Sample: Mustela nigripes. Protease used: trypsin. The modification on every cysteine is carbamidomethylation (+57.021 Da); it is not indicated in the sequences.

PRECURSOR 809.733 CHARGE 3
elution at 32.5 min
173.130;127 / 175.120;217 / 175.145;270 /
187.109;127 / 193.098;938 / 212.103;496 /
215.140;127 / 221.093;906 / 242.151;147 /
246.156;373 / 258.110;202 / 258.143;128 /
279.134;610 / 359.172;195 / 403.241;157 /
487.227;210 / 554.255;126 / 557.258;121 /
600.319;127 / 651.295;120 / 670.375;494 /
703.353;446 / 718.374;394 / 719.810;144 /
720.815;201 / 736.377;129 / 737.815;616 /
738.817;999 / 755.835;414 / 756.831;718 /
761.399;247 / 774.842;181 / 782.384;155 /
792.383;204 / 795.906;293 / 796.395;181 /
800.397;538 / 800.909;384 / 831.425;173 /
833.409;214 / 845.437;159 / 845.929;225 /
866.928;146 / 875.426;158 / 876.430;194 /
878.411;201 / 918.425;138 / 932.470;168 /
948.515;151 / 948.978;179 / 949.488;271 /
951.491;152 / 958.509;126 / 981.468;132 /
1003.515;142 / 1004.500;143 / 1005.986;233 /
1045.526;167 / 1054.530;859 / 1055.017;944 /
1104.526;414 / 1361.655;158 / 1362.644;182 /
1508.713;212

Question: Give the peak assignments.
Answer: 193.098 a(2), 221.093 b(2), 258.143 y(2)-NH3, 359.172 PNF internal, 487.227 PNFQ internal, 600.319 PNFQL internal, 703.353 y(18) 3+, 718.374 y(6), 736.377 y(19) 3+, 833.409 y(7), 866.928 y(15)-NH3 2+, 875.426 y(15) 2+, 932.470 y(8), 948.978 y(16) 2+, 949.488 y(16) 2+ isotope, 1005.986 y(17) 2+, 1045.526 y(18)-H2O 2+, 1054.530 y(18) 2+, 1104.526 y(10), 1361.655 y(12), 1508.713 y(13)

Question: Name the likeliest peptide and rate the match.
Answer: GYVPNFQLFEKGDVN(deam)GEKEQK [0.98]